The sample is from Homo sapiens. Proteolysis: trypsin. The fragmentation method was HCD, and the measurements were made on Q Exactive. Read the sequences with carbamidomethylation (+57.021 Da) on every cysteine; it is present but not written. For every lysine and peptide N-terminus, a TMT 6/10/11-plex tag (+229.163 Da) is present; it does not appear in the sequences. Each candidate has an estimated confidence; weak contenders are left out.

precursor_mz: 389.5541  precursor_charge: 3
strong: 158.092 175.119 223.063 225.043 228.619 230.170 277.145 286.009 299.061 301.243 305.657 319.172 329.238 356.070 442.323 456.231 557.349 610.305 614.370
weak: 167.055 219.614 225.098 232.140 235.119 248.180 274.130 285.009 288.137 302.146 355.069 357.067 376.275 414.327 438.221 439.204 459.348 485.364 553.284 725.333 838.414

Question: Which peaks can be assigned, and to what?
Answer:
| m/z | ion |
|---|---|
| 319.172 | y3 |
| 557.349 | b3 |
| 614.370 | b4 |
| 456.231 | y4 |
| 329.238 | b1 |
| 230.170 | tag ion |
| 301.243 | a1 |
| 228.619 | y4^2 |
| 175.119 | y1 |
| 442.323 | b2 |
| 305.657 | y6^2 |
| 610.305 | y6 |
| 158.092 | y1-17 |
| 277.145 | y5^2 |
| 235.119 | int. PH |
| 232.140 | y2 |
| 225.098 | int. HS |
| 219.614 | y4-18^2 |
| 725.333 | y7 |
| 553.284 | y5 |
| 838.414 | y8 |
| 302.146 | y3-17 |
| 438.221 | y4-18 |
| 439.204 | y4-17 |
| 414.327 | a2 |

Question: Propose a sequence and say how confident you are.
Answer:
  VIDGPHSGR (prob. 99%)

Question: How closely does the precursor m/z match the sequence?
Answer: Theoretical m/z = 389.5542, thus error = -0.2 ppm.

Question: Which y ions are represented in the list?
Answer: y1, y2, y3, y4, y5, y6, y7 and y8.